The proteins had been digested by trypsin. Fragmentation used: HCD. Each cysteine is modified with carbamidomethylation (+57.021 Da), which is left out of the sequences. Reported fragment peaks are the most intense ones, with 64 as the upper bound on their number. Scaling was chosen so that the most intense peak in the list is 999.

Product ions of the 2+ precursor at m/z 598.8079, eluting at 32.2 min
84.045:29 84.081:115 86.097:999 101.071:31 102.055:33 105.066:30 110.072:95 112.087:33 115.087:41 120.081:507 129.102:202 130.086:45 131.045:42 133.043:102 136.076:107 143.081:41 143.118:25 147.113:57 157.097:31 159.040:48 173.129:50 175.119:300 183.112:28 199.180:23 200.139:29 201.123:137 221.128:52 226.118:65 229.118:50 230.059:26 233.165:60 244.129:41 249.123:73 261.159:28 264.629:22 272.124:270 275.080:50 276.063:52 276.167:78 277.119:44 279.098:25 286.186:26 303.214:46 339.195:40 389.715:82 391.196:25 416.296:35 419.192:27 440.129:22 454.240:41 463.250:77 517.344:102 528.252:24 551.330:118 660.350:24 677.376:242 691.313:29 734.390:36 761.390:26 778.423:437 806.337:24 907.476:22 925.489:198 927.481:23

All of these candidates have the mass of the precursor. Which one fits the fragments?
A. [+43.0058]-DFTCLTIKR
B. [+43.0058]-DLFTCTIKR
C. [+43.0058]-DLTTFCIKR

Choose B, [+43.0058]-DLFTCTIKR.

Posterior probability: 99%
Assigned peaks: 84.081 imm(K-NH3); 86.097 imm(L/I); 112.087 imm(R-NH3); 120.081 imm(F); 131.045 a(1); 133.043 imm(C(cam)); 159.040 b(1); 175.119 y(1); 221.128 internal FT-CO; 233.165 internal LF-CO; 244.129 a(2); 249.123 internal FT; 261.159 internal LF; 272.124 b(2); 286.186 y(2)-NH3; 303.214 y(2); 339.195 y(5)(2+); 389.715 y(6)(2+); 391.196 a(3); 416.296 y(3); 419.192 b(3); 454.240 y(7)-H2O(2+); 463.250 y(7)(2+); 517.344 y(4); 660.350 y(5)-NH3; 677.376 y(5); 761.390 y(6)-NH3; 778.423 y(6); 907.476 y(7)-H2O; 925.489 y(7)